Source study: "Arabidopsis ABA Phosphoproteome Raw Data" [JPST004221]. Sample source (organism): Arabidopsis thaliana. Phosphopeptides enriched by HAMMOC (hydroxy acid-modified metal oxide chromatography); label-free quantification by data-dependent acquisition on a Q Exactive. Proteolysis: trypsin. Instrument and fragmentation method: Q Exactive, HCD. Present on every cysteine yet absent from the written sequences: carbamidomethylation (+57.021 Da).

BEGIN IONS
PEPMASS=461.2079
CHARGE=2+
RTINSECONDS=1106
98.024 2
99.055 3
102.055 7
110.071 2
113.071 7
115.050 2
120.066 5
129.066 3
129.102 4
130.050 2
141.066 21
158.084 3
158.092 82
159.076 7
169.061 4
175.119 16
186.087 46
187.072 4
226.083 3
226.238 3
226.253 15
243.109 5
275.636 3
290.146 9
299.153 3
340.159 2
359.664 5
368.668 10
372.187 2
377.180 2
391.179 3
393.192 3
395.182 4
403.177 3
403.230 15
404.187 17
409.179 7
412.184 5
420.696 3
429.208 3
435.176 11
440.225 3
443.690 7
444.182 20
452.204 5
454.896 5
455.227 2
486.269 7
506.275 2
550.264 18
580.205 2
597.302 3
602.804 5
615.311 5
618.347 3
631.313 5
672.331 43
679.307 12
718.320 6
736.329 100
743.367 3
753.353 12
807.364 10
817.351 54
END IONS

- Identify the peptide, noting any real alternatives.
  NAGEM(ox)LDR [99%]

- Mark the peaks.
  y1 175.119, y2 290.146, y3 403.230, y4 550.264, y4++ 275.636, y5 679.307, y5++ 340.159, y6 736.329, y6++ 368.668, y7 807.364, y7++ 404.187, b2 186.087, b3 243.109, y4-CH4SO 486.269, y5-CH4SO 615.311, y6-CH4SO 672.331, y6-H2O 718.320, y6-H2O++ 359.664, y7-CH4SO 743.367, y7-CH4SO++ 372.187, y7-H2O++ 395.182, b2-NH3 169.061, b3-NH3 226.083, a2 158.092, precursor-CH4SO++ 429.208, precursor-H2O++ 452.204, AG internal 129.066, GE-CO internal 159.076, GE internal 187.072, imm(E) 102.055

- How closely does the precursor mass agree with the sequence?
  Computed m/z 461.2084, giving -1.0 ppm error.

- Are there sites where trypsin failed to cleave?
  No missed sites.

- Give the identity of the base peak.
  The m/z 736.329 peak is y6, meaning the last 6 residues (GEMLDR), charge 1+.

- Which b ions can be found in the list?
  b2 and b3.